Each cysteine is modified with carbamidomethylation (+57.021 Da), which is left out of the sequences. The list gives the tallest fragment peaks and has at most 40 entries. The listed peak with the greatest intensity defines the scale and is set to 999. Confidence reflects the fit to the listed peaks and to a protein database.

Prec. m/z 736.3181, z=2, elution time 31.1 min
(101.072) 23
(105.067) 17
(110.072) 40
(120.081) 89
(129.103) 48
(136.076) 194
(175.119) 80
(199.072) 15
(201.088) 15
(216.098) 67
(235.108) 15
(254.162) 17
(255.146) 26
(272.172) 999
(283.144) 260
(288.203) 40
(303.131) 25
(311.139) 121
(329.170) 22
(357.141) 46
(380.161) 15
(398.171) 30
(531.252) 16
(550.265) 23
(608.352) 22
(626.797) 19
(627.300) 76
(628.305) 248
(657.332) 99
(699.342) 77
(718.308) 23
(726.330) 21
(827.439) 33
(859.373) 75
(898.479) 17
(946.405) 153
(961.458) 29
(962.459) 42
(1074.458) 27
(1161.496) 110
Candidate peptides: {"YFSQSCAPGSDPR": 0.99}
PTMs: only the fixed ones
Elemental formula: C62H90N18O22S
Calculated monoisotopic mass: 1470.6198 Da
Intensity explained: 82%
Protein match: Lactotransferrin (LTF, P02788)
Organism: Homo sapiens
Measured neutral mass: 1470.622 Da
Identified fragments:
(101.072) 23 = Q immonium
(105.067) 17 = unknown
(110.072) 40 = unknown
(120.081) 89 = F immonium
(129.103) 48 = unknown
(136.076) 194 = Y immonium
(175.119) 80 = y1
(199.072) 15 = unknown
(201.088) 15 = unknown
(216.098) 67 = int(SQ)
(235.108) 15 = int(FS)
(254.162) 17 = y2-H2O
(255.146) 26 = y2-NH3
(272.172) 999 = y2
(283.144) 260 = a2
(288.203) 40 = unknown
(303.131) 25 = int(SQS)
(311.139) 121 = b2
(329.170) 22 = unknown
(357.141) 46 = int(PGSD)
(380.161) 15 = b3-H2O
(398.171) 30 = b3
(531.252) 16 = y5
(550.265) 23 = unknown
(608.352) 22 = unknown
(626.797) 19 = unknown
(627.300) 76 = unknown
(628.305) 248 = y6
(657.332) 99 = unknown
(699.342) 77 = y7
(718.308) 23 = unknown
(726.330) 21 = unknown
(827.439) 33 = unknown
(859.373) 75 = y8
(898.479) 17 = unknown
(946.405) 153 = y9
(961.458) 29 = unknown
(962.459) 42 = unknown
(1074.458) 27 = y10
(1161.496) 110 = y11

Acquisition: This one is from Homo sapiens. Conditions of this sample: material: kidney tissue; method: LC-MS/MS, Q Exactive HF. The data were collected using HCD fragmentation.